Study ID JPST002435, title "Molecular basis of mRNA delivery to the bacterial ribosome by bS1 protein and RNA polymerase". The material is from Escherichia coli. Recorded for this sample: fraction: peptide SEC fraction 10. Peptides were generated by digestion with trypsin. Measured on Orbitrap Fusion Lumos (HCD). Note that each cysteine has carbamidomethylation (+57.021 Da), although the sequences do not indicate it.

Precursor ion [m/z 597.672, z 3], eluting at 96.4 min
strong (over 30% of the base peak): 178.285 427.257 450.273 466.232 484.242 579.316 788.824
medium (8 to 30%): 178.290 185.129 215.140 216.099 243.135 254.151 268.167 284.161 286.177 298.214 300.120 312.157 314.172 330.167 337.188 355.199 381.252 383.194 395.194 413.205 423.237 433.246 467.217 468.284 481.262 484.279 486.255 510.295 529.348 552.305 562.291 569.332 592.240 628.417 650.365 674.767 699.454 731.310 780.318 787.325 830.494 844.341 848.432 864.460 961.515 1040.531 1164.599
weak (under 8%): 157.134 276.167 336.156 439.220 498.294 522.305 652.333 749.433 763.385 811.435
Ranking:
* RLSVYDNLMAVLQIR: 90%
Modified residues: none
Molecular formula: C79H135N23O22S
Calculated mass: 1789.9873 Da
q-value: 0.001
Protein match: Lipopolysaccharide export system ATP-binding protein LptB (lptB, P0A9V3)
Observed mass: 1789.994 Da
Order not shown by the fragments: R1-N7, L12-R15
Peak annotations: 481.26 = b(8)^2 | 529.35 = y(4) | 628.42 = y(5) | 699.45 = y(6) | 830.49 = y(7) | 848.43 = b(7) | 961.52 = b(8)